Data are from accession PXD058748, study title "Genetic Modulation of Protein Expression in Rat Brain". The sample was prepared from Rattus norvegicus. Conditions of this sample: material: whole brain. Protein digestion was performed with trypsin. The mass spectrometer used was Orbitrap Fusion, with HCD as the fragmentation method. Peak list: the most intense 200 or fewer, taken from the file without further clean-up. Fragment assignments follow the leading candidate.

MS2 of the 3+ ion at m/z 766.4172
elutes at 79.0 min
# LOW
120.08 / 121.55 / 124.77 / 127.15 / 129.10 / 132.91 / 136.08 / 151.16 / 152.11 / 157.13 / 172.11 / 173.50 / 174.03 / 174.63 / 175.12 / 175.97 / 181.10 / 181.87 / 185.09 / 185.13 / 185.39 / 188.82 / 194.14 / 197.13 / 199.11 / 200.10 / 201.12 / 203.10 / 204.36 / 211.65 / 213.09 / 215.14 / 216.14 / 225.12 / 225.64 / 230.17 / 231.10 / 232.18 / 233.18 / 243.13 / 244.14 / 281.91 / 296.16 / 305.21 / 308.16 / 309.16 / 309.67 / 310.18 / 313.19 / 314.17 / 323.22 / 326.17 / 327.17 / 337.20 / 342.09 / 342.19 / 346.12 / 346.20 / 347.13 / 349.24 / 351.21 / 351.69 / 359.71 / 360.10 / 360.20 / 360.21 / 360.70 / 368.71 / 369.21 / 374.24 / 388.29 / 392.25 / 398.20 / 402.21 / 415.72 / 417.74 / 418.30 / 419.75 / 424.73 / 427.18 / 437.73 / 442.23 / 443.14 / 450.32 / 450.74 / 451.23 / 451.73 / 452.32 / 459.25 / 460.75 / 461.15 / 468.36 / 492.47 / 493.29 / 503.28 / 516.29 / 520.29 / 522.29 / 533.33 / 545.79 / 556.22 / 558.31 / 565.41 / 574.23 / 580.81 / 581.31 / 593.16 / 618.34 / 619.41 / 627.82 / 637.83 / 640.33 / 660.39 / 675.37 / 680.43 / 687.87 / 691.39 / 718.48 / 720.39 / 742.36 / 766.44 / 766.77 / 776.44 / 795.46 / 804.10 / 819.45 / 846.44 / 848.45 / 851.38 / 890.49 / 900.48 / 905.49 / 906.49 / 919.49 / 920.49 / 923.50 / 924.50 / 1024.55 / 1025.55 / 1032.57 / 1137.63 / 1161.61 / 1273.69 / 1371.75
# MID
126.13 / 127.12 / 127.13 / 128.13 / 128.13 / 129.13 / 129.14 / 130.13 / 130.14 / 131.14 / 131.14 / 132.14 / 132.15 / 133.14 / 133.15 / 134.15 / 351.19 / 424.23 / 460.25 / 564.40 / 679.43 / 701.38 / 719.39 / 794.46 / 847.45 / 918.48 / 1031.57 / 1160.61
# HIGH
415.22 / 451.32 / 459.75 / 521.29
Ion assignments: reporter ion (126.13), reporter ion (127.12), reporter ion (127.13), reporter ion (128.13), reporter ion (128.13), reporter ion (129.13), reporter ion (129.14), reporter ion (130.13), reporter ion (130.14), reporter ion (131.14), reporter ion (131.14), reporter ion (132.14), reporter ion (132.15), reporter ion (133.14), reporter ion (133.15), reporter ion (134.15), int. AL-CO (157.13), int. QA-CO (172.11), int. PT-H2O (181.10), int. AL (185.13), int. LT-H2O (197.13), int. PT (199.11), int. QA (200.10), int. TE-CO (203.10), int. TE-H2O (213.09), int. LT (215.14), int. LT isotope (216.14), int. LE-H2O (225.12), int. TE (231.10), int. LE (243.13), int. LE isotope (244.14), int. ALE-H2O (296.16), cleaved tag (305.21), int. PTQ-H2O (309.16), int. QAL (313.19), int. ALE (314.17), int. PTQ (327.17), int. EDD-H2O (342.09), int. TED (346.12), int. TED isotope (347.13), int. EDD (360.10), b1 (392.25), int. PTQA (398.20), int. QALE (442.23), y1 (451.32), y1 isotope (452.32), int. TEDD (461.15), a2 (493.29), b2-H2O (503.28), b2 (521.29), b2 isotope (522.29), y2 (564.40), y2 isotope (565.41), b3 (618.34), int. PTQALE (640.33), y3 (679.43), y3 isotope (680.43), a4 (691.39), b4-H2O (701.38), b4 (719.39), b4 isotope (720.39), y4-H2O (776.44), y4 (794.46), y4 isotope (795.46), a5 (819.45), b5 (847.45), b5 isotope (848.45), a6 (890.49), b6-H2O (900.48), y5-H2O (905.49), y5-H2O isotope (906.49), b6 (918.48), b6 isotope (919.49), b6 2nd isotope (920.49), y5 (923.50), y5 isotope (924.50), y6 (1024.55), y6 isotope (1025.55), b7 (1031.57), b7 isotope (1032.57), y7 (1137.63), b8 (1160.61), b8 isotope (1161.61), b9 (1273.69)
Proposed peptide: [+304.2071]-SEPTQALELTEDDIK[+304.2071]
Match probability: 99%
Calculated monoisotopic mass: 2296.2295 Da | Error: +0.1 ppm | Intensity explained: 64% | Backbone bonds with an ion: 14 of 14 | Protein match: Thioredoxin-like protein 1 (Txnl1, Q920J4) | Stretches of unproven order: none